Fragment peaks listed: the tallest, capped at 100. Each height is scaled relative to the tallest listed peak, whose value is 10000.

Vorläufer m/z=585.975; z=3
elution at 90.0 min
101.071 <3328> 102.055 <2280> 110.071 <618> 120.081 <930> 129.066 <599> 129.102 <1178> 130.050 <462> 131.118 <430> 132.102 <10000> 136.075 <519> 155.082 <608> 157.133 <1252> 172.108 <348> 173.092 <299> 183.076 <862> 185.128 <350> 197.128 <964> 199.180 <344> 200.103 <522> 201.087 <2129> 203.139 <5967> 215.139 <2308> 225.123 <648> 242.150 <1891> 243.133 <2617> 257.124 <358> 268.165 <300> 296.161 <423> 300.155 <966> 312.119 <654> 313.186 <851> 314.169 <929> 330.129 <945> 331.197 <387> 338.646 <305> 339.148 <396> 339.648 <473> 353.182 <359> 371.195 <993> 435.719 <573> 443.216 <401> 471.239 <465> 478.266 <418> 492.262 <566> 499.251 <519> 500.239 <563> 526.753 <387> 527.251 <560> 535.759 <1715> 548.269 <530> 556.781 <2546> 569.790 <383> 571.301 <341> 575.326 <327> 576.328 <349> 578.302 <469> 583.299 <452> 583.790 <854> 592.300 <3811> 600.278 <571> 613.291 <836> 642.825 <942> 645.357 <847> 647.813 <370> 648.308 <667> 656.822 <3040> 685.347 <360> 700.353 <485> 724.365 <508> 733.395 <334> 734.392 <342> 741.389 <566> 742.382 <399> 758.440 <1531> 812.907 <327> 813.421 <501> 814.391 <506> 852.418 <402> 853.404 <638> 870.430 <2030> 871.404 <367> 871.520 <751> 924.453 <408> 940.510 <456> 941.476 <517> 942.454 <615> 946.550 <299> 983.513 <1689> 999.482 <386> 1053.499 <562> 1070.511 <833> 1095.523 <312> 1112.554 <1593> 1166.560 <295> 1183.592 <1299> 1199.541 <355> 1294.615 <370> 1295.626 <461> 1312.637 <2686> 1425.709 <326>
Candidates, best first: {"LEQQNKEIEAEIQAL": 0.99}
Mods: none | Molecular formula: C75H126N20O28 | Calculated monoisotopic mass: 1754.9050 Da | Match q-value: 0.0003 | Protein's organism: Homo sapiens | Neutral mass: 1754.903 Da | Order not shown by the fragments: L1-E2
Peaks accounted for:
132.102 y_1 +L
203.139 y_2 +A
331.197 y_3 +Q
243.133 b_2 +LE
371.195 b_3 +Q
499.251 b_4 +Q
613.291 b_5 +N
741.389 b_6 +K
870.430 b_7 +E
435.719 b_7 2+
983.513 b_8 +I
492.262 b_8 2+
1112.554 b_9 +E
556.781 b_9 2+
1183.592 b_10 +A
592.300 b_10 2+
1312.637 b_11 +E
656.822 b_11 2+
1425.709 b_12 +I
812.907 b_14 2+ +QA
185.128 y_2-H2O
313.186 y_3-H2O
314.169 y_3-NH3
225.123 b_2-H2O
353.182 b_3-H2O
724.365 b_6-NH3
852.418 b_7-H2O
853.404 b_7-NH3
1095.523 b_9-NH3
548.269 b_9-NH3 2+
1166.560 b_10-NH3
583.299 b_10-H2O 2+
583.790 b_10-NH3 2+
1294.615 b_11-H2O
647.813 b_11-H2O 2+
648.308 b_11-NH3 2+
215.139 a_2
172.108 internal QA-CO
173.092 internal EA-CO
183.076 internal EA-H2O
200.103 internal QA
201.087 internal EA
242.150 internal IQ
257.124 internal QQ
312.119 internal EAE-H2O
330.129 internal EAE
443.216 internal EIEA
101.071 imm. Q
102.055 imm. E
1295.626 b_11-H2O M+1
Likely also present: ADILIEREVL/2 at m/z 585.84, with b_3 300.155, y_5 645.357, y_6 758.440, y_7 871.520, b_8 940.510

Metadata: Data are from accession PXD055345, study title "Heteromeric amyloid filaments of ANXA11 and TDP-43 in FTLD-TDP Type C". Biological source: Homo sapiens. The sample: material: prefrontal cortex, sarkosyl-insoluble filament extract; clinical group: FTLD-TDP type C; extract: sarkosyl-insoluble, chymotrypsin digest; fraction: 1. Digestion enzyme: chymotrypsin. MS2 spectra: HCD, acquired on Q Exactive Plus.